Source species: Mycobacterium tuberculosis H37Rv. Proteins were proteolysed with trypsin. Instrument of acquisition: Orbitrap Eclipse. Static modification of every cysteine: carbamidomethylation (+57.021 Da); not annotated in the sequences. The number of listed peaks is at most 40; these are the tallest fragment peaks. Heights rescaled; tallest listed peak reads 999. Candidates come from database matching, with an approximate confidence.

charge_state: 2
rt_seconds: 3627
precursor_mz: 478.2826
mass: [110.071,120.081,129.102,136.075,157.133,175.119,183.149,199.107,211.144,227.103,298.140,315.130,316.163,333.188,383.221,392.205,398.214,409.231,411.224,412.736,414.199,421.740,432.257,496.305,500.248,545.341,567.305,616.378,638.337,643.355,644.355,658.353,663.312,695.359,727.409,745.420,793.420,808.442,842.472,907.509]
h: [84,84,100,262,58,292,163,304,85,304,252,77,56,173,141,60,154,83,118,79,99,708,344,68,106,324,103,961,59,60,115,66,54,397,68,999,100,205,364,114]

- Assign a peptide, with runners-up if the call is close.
  LPEALVSAR
Probability: 99%

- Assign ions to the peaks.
  175.119 -> y1; 333.188 -> y3; 432.257 -> y4; 545.341 -> y5; 616.378 -> y6; 745.420 -> y7; 842.472 -> y8; 421.740 -> y8 2+; 211.144 -> b2; 411.224 -> b4; 316.163 -> y3-NH3; 727.409 -> y7-H2O; 412.736 -> y8-H2O 2+; 183.149 -> a2; 199.107 -> internal PE-CO; 227.103 -> internal PE; 298.140 -> internal PEA
Likely interfering peptide: IGDAAVVIGASAPHR (3+), giving 409.231 -> y3; 638.337 -> y6; 695.359 -> y7; 808.442 -> y8; 907.509 -> y9